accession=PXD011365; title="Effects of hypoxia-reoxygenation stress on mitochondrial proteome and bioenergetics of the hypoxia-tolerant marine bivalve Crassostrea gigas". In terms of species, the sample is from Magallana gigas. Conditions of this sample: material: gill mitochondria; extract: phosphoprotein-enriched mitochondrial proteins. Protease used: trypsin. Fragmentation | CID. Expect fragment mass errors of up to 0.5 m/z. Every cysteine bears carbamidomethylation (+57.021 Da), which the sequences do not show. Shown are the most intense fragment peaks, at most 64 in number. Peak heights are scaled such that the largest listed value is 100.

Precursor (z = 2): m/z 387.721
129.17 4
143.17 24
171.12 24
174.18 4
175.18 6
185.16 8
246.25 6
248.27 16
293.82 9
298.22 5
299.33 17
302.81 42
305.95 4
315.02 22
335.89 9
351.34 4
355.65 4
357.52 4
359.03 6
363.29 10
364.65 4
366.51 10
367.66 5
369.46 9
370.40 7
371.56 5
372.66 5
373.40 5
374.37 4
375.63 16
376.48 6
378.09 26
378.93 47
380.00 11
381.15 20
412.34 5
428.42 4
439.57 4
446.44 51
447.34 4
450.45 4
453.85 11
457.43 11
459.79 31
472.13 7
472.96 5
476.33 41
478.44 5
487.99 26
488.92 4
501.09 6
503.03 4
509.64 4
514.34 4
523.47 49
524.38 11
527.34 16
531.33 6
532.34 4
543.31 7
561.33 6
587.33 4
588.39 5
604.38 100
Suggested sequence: GLQLDTK, 0.98
Observed mass: 773.427 Da
Residues the ladder does not order: G1-L2, T6-K7
Peak identities:
- y1-H2O+, 129.17
- a2+, 143.17
- b2+, 171.12
- y2+, 248.27
- b3+, 299.33
- y5++, 302.81
- y3+, 363.29
- p-H2O++, 378.93
- b4+, 412.34
- y4+, 476.33
- b5+, 527.34
- y5-NH3+, 587.33
- y5+, 604.38